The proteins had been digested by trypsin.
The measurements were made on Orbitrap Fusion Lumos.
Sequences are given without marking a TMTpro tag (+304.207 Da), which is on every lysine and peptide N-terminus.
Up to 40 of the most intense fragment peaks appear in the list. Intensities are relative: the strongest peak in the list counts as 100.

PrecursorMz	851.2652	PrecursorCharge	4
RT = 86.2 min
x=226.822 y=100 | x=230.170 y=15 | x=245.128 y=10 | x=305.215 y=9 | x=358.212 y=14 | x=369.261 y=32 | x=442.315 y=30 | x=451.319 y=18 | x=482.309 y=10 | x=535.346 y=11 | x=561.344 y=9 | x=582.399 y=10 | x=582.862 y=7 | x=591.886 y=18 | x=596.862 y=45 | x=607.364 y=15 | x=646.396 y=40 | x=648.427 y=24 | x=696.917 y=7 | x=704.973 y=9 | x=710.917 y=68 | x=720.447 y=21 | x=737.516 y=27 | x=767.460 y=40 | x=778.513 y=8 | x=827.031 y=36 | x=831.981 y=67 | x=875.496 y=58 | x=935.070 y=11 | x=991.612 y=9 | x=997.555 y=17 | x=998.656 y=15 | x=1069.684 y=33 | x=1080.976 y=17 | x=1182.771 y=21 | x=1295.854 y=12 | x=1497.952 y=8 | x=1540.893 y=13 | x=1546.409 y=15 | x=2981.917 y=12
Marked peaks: 245.128 = PF internal, 305.215 = whole tag, 358.212 = PFI internal, 369.261 = b1++, 442.315 = y2++, 451.319 = y1, 482.309 = b3++, 535.346 = y4++, 561.344 = b5++, 591.886 = y5++, 596.862 = b6++, 646.396 = b7++, 648.427 = y6++, 704.973 = y7++, 710.917 = b8++, 737.516 = b1, 767.460 = b9++, 778.513 = y8++, 827.031 = y9++, 831.981 = b10++, 875.496 = b11++, 935.070 = y11++, 991.612 = y12++, 997.555 = b13++, 998.656 = y3, 1069.684 = y4, 1182.771 = y5, 1295.854 = y6
Putative peptide: KPETGAVELESPFILLADKK
P(correct): 99%
Other possibilities: none found
Calculated mass: 3401.0328 Da; Cleavage: one end was not made by the enzyme; Stretches of unproven order: P2-E3, T4-G5